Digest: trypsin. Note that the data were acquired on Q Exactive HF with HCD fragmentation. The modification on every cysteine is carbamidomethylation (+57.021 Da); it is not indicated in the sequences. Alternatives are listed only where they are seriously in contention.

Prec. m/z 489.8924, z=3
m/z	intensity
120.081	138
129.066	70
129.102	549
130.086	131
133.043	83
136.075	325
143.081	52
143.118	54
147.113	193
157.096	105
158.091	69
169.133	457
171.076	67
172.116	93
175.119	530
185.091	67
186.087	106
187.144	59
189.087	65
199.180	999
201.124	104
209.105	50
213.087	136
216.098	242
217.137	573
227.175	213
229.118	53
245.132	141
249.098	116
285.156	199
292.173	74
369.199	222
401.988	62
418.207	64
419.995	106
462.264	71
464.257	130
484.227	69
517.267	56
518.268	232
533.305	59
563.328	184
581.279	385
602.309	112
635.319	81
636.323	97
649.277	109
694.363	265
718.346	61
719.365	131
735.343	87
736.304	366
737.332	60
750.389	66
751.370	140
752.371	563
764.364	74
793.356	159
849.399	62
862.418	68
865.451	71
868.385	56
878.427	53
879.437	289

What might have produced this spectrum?
LMSQNTPDPDGHR
Confidence: very high

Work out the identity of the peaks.
175.119  y1
369.199  y3
484.227  y4
581.279  y5
793.356  y7
245.132  b2
158.091  y1-NH3
217.137  a2

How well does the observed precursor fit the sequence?
That is an error of -1.3 ppm, since the calculated m/z is 489.8930.

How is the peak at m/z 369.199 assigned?
Ion y3 is the peak at m/z 369.199: the last 3 residues (GHR), charge 1+.